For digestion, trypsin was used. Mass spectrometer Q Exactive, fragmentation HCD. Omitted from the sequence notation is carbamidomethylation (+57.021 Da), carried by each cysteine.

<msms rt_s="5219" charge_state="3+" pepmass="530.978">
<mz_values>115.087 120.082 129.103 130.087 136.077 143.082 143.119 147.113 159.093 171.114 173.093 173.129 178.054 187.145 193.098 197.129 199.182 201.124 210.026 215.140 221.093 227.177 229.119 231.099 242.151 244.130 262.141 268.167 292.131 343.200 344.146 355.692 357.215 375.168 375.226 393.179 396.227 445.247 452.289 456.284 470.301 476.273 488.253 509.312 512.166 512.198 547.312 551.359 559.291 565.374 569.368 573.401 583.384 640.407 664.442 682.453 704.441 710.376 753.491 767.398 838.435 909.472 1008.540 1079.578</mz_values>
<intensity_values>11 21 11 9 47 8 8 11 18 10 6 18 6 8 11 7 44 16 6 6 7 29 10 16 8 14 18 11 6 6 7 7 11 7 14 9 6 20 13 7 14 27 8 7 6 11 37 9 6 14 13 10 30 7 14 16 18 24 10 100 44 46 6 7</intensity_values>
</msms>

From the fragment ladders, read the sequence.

Charge 3+ and m/z 530.978 put the neutral mass of the precursor at 1589.912 Da.

y series from the C-terminal end, starting value H2O + H+ (19.018):
y1 147.113: +128.095 = K
y2 262.141: +115.028 = D
y3 375.226: +113.085 = L/I
y4 476.273: +101.047 = T
y5 547.312: +71.039 = A
y6 710.376: +163.064 = Y
y7 767.398: +57.022 = G
y8 838.435: +71.037 = A
y9 909.472: +71.037 = A
y10 1008.540: +99.068 = V
y11 1079.578: +71.038 = A
Remainder from the last y ion to MH+: 511.34 = a gap that this step does not resolve

Start at 1.007 (a proton) and follow the b series from the N-terminus:
b2 227.177: +226.170 = tentatively L/I + L/I
b(n) 583.384: +356.207 = a gap that this step does not resolve
b(n) 682.453: +99.069 = V
b(n) 753.491: +71.038 = A

Given the precursor mass, the b ion at 227.177 and the y ion at 1079.578 break bonds that are 285.17 apart: a gap that this step does not resolve

So far the sequence reads {226.170}{285.17}AVAAGYATLDK, with masses in place of the unread parts. L = Leu or Ile.

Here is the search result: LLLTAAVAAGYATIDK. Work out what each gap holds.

226.170 = LL (calculated 226.168)
285.17 = LTA (calculated 285.169)
The peptide's calculated mass is 1589.903 Da.

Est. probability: 99%
Interpreted peaks: 115.087 [int. AA-CO], 129.103 [y1-H2O], 130.087 [y1-NH3], 136.077 [imm(Y)], 143.082 [int. AA], 143.119 [int. AV-CO], 147.113 [y1], 171.114 [int. AV], 173.093 [int. TA], 187.145 [int. LT-CO], 193.098 [int. GY-CO], 197.129 [int. LT-H2O], 199.182 [a2], 201.124 [int. ID-CO], 215.140 [int. LT], 221.093 [int. GY], 227.177 [b2], 229.119 [int. ID], 242.151 [int. AAV], 244.130 [y2-H2O], 262.141 [y2], 292.131 [int. AGY], 343.200 [int. TAAV], 355.692 [y6++], 357.215 [y3-H2O], 375.226 [y3], 393.179 [int. GYAT], 476.273 [y4], 547.312 [y5], 565.374 [b6-H2O], 583.384 [b6], 664.442 [b7-H2O], 682.453 [b7], 710.376 [y6], 753.491 [b8], 767.398 [y7], 838.435 [y8], 909.472 [y9], 1008.540 [y10], 1079.578 [y11]